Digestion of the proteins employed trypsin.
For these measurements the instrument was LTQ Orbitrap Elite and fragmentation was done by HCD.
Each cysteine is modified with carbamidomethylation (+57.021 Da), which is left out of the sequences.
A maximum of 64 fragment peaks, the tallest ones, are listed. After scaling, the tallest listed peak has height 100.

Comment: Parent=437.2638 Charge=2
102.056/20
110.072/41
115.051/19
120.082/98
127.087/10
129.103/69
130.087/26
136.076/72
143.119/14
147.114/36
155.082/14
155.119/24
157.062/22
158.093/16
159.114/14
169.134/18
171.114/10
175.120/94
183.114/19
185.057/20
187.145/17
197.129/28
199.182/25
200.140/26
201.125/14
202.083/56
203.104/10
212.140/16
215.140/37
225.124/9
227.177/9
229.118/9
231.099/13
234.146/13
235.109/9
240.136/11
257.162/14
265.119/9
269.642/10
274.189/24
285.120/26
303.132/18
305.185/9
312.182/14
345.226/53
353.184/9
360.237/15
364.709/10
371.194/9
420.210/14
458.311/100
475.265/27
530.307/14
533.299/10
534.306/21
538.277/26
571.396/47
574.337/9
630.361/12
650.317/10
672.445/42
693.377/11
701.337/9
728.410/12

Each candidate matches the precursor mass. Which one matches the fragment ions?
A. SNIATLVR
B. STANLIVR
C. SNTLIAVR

Final answer: C, SNTLIAVR. How many b and y ions does each candidate match? 4 for A, 2 for B and 8 for C.

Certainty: 99%
Annotated peaks: 158.093 y_1-NH3, 175.120 y_1, 185.057 b_2-NH3, 202.083 b_2, 257.162 y_2-NH3, 274.189 y_2, 285.120 b_3-H2O, 303.132 b_3, 345.226 y_3, 458.311 y_4, 571.396 y_5, 672.445 y_6